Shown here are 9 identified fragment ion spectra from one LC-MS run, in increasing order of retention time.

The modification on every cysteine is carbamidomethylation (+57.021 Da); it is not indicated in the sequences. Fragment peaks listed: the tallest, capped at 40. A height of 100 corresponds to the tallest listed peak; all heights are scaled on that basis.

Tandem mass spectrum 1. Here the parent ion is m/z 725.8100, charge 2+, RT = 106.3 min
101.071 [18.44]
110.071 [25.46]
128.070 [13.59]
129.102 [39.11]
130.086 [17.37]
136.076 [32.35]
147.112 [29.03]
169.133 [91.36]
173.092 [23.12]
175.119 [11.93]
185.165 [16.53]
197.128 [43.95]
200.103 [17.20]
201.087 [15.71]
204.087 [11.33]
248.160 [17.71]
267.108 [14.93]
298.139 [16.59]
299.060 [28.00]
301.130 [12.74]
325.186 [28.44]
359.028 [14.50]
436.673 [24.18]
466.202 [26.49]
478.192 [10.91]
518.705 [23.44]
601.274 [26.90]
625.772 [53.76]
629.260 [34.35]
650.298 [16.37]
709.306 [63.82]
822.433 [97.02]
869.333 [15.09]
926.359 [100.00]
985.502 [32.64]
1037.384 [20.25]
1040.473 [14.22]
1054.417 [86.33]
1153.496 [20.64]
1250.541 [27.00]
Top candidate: AEPVQGCPCNYR
Est. probability: 90%
Lower-ranked matches: none close
Mods: only the fixed ones | Calculated monoisotopic mass: 1449.6129 Da | Species: Homo sapiens
Matched peaks:
* 926.359 = y7
* 1054.417 = y8
* 709.306 = y5
* 625.772 = y10(2+)
* 136.076 = Y immonium
* 325.186 = internal PVQ
* 1250.541 = y10
* 173.092 = a2
* 1037.384 = y8-NH3
* 101.071 = Q immonium
* 298.139 = b3
* 201.087 = b2
* 869.333 = y6
* 175.119 = y1

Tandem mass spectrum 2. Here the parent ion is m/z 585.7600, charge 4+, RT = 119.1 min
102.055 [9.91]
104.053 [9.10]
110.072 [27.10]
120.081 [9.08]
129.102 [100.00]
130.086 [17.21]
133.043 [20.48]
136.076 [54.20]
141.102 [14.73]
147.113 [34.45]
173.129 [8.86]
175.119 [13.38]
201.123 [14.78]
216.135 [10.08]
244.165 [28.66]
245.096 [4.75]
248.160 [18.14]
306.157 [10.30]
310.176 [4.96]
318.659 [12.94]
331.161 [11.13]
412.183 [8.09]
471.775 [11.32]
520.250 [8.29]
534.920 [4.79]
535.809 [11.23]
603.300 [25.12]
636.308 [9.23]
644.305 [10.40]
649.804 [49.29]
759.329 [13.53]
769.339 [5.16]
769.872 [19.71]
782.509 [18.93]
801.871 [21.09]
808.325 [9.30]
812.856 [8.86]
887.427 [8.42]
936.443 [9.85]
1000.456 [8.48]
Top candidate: NEDHTPNYAPANEKN(+0.98)GNYYK
Est. probability: 90%
Lower-ranked matches: none close
Mods: deamidation on N15 | Calculated monoisotopic mass: 2339.0091 Da | Species: Homo sapiens
Matched peaks:
* 129.102 = y1-H2O
* 136.076 = Y immonium
* 649.804 = y11(2+)
* 147.113 = y1
* 110.072 = H immonium
* 130.086 = y1-NH3
* 759.329 = y6
* 644.305 = y5
* 102.055 = E immonium
* 808.325 = b7
* 887.427 = y7
* 412.183 = internal PANE
* 310.176 = y2

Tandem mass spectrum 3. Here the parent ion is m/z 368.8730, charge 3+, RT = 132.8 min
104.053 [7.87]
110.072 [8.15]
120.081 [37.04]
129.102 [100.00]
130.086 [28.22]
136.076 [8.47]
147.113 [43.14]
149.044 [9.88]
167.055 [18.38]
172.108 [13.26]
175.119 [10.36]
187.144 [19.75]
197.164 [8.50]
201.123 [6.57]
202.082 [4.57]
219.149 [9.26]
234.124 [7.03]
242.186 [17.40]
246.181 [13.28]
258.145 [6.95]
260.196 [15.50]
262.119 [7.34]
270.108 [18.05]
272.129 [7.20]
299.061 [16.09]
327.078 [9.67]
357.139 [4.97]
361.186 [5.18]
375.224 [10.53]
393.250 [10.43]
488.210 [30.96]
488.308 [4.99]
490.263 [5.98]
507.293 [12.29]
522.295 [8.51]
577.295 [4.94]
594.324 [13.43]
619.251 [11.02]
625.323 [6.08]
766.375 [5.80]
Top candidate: KIPGN(+0.98)SNFVK
Est. probability: 99%
Lower-ranked matches: none close
Mods: deamidation on N5 | Calculated monoisotopic mass: 1103.5975 Da | Species: Homo sapiens
Matched peaks:
* 129.102 = y1-H2O
* 147.113 = y1
* 120.081 = F immonium
* 130.086 = y1-NH3
* 270.108 = internal PGN(+0.98)
* 242.186 = b2
* 594.324 = y5
* 246.181 = y2
* 507.293 = y4
* 393.250 = y3
* 490.263 = y4-NH3
* 766.375 = y7
* 361.186 = internal NFV
* 357.139 = internal PGN(+0.98)S
* 577.295 = y5-NH3

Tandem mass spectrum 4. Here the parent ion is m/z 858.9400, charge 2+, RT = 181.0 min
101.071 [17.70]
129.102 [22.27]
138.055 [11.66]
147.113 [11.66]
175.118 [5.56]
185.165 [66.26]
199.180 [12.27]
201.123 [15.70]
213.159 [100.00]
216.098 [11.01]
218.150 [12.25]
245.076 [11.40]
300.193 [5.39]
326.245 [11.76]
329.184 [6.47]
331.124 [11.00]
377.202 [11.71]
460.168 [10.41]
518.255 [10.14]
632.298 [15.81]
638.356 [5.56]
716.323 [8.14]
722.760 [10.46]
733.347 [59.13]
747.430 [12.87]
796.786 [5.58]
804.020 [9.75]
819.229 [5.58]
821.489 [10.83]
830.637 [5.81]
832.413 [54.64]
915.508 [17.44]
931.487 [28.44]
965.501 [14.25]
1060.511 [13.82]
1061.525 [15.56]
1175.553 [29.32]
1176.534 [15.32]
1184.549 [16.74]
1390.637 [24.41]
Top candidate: IVISQDEVVTNNGEAK selected as M+1
Est. probability: 90%
Lower-ranked matches: none close
Mods: none | Calculated monoisotopic mass: 1714.8737 Da | Species: Homo sapiens
Matched peaks:
* 213.159 = b2
* 185.165 = a2
* 733.347 = y7
* 832.413 = y8
* 1175.553 = y11
* 931.487 = y9
* 1390.637 = y13
* 129.102 = y1-H2O
* 101.071 = Q immonium
* 632.298 = y6
* 201.123 = y2-NH3
* 218.150 = y2
* 326.245 = b3
* 147.113 = y1
* 245.076 = internal DE
* 216.098 = internal SQ
* 331.124 = internal SQD
* 460.168 = internal SQDE
* 518.255 = y5
* 716.323 = y7-NH3
* 329.184 = y3-H2O
* 638.356 = b6-H2O
* 300.193 = internal VIS

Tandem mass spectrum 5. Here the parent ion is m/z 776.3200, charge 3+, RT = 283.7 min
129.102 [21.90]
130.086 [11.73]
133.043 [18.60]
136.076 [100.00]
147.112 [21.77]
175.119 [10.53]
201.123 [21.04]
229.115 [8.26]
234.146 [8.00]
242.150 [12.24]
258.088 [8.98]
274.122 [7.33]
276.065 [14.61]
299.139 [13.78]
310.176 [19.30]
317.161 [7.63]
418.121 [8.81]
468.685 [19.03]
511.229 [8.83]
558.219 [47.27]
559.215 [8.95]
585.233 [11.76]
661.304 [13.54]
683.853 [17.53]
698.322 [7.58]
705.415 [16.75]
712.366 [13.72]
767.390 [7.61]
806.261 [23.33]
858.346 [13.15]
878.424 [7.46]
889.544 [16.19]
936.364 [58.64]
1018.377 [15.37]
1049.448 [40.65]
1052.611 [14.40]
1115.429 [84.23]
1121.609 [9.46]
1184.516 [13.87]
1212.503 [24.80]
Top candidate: SRSCGLCDLYPCCLCDYK
Est. probability: 99%
Lower-ranked matches: none close
Mods: only the fixed ones | Calculated monoisotopic mass: 2325.9309 Da | Species: Homo sapiens
Matched peaks:
* 136.076 = Y immonium
* 1115.429 = y8
* 936.364 = b8
* 558.219 = y8(2+)
* 1049.448 = b9
* 1212.503 = b10
* 806.261 = internal PCCLCD
* 129.102 = y1-H2O
* 147.112 = y1
* 310.176 = y2
* 468.685 = b8(2+)
* 133.043 = C(cam) immonium
* 1018.377 = y7
* 276.065 = internal CD
* 1184.516 = a10
* 661.304 = b6
* 858.346 = y6
* 585.233 = y4
* 130.086 = y1-NH3
* 258.088 = internal PC
* 418.121 = internal PCC
* 698.322 = y5
* 274.122 = internal LC

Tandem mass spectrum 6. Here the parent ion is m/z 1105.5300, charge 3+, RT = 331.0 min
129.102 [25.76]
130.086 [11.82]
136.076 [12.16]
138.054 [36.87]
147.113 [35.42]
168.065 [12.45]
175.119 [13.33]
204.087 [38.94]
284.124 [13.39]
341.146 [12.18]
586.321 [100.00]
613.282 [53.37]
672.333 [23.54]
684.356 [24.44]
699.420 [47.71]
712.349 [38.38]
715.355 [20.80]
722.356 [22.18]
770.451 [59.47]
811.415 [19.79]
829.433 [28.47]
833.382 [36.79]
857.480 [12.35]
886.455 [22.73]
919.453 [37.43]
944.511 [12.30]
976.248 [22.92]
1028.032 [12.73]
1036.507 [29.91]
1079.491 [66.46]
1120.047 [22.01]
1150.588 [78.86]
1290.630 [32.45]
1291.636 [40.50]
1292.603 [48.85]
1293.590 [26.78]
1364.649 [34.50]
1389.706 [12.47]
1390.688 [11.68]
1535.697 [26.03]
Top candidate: TTNRILASSCCSSNILGSVNVCGFEPDQVK selected as M+1
Est. probability: 90%
Lower-ranked matches: none close
Mods: only the fixed ones | Calculated monoisotopic mass: 3312.5537 Da | Species: Homo sapiens
Matched peaks:
* 586.321 = b5
* 1079.491 = y9
* 770.451 = b7
* 1292.603 = y11
* 699.420 = b6
* 919.453 = y8
* 833.382 = b15(2+)
* 147.113 = y1
* 1364.649 = b25(2+)
* 1535.697 = y14
* 129.102 = y1-H2O
* 715.355 = y6
* 857.480 = b8
* 944.511 = b9
* 341.146 = internal PDQ
* 130.086 = y1-NH3

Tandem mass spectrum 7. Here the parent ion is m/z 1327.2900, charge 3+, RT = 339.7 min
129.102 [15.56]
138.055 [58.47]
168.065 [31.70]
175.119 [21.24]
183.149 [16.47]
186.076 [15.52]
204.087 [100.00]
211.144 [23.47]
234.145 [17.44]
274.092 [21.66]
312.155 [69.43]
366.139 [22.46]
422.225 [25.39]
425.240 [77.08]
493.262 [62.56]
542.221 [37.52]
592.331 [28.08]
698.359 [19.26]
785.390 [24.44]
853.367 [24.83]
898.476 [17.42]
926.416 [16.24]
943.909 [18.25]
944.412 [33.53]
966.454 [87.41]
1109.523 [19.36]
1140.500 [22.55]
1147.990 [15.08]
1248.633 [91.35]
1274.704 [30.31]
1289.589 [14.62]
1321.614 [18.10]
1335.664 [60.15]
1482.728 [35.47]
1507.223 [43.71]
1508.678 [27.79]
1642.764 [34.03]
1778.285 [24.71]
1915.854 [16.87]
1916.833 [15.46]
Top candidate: IPVDPQSNDPSQSDKQDVLCLCFSPSEETLVASTSK selected as M+1
Est. probability: 90%
Lower-ranked matches: none close
Mods: only the fixed ones | Calculated monoisotopic mass: 3977.8510 Da | Species: Homo sapiens
Matched peaks:
* 1248.633 = y12
* 966.454 = b9
* 425.240 = b4
* 312.155 = internal PVD
* 493.262 = y5
* 1335.664 = y13
* 1507.223 = y27(2+)
* 542.221 = internal PQSND
* 1482.728 = y14
* 1642.764 = y15
* 592.331 = y6
* 422.225 = y4
* 211.144 = b2
* 234.145 = y2
* 183.149 = a2
* 926.416 = b17(2+)
* 129.102 = y1-H2O

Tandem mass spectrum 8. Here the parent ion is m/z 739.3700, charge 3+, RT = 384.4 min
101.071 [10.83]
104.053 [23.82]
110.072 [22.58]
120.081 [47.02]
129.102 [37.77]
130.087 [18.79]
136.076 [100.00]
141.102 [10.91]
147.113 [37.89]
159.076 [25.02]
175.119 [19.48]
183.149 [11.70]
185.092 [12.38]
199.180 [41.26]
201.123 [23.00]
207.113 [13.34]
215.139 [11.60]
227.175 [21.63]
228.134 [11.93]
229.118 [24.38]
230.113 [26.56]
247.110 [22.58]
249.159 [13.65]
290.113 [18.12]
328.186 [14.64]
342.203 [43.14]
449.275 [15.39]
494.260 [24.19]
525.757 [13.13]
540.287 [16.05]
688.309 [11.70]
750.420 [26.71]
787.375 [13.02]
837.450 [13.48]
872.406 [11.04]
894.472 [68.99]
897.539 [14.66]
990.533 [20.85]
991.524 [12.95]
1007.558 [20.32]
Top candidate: SAAAGAMAGVMGAYLGSPIYMVK
Est. probability: 90%
Lower-ranked matches: none close
Mods: none | Calculated monoisotopic mass: 2215.0840 Da | Species: Homo sapiens
Matched peaks:
* 136.076 = Y immonium
* 894.472 = y8
* 147.113 = y1
* 129.102 = y1-H2O
* 750.420 = y6
* 230.113 = b3
* 159.076 = b2
* 104.053 = M immonium
* 990.533 = y9-NH3
* 1007.558 = y9
* 130.087 = y1-NH3
* 540.287 = y4
* 837.450 = y7
* 787.375 = b10
* 185.092 = internal SP
* 228.134 = internal AGV
* 688.309 = b9

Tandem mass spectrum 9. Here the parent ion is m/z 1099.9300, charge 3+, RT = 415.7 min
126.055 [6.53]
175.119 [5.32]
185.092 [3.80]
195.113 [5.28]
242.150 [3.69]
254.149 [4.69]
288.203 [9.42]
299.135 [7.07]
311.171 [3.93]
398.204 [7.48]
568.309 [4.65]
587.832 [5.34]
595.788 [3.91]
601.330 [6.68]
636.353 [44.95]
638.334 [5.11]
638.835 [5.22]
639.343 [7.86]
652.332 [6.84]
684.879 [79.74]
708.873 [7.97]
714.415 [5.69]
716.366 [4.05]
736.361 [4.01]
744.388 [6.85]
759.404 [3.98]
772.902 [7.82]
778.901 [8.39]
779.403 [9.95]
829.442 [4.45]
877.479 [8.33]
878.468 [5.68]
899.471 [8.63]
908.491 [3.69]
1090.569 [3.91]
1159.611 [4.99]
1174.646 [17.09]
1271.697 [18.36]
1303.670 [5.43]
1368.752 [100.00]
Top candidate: AGLPSNVGLWGHQGGILASLPPPSLYLSPELR selected as M+1
Est. probability: 90%
Lower-ranked matches: none close
Mods: none | Calculated monoisotopic mass: 3295.7717 Da | Species: Homo sapiens
Matched peaks:
* 1368.752 = y12
* 684.879 = y12(2+)
* 636.353 = y11(2+)
* 1271.697 = y11
* 1174.646 = y10
* 288.203 = y2
* 899.471 = b19-H2O(2+)
* 877.479 = y7
* 639.343 = b7
* 772.902 = b16(2+)
* 398.204 = internal PSNV
* 299.135 = internal PSN
* 601.330 = y5
* 714.415 = y6
* 587.832 = y10(2+)
* 175.119 = y1
* 195.113 = internal PP
* 568.309 = internal PSNVGL
* 829.442 = b17(2+)
* 716.366 = b15(2+)
* 185.092 = internal PS
* 242.150 = b3

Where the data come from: Biological source: Homo sapiens. Experimental condition: material: ejaculated spermatozoa. enzyme=trypsin. Fragmentation used: HCD.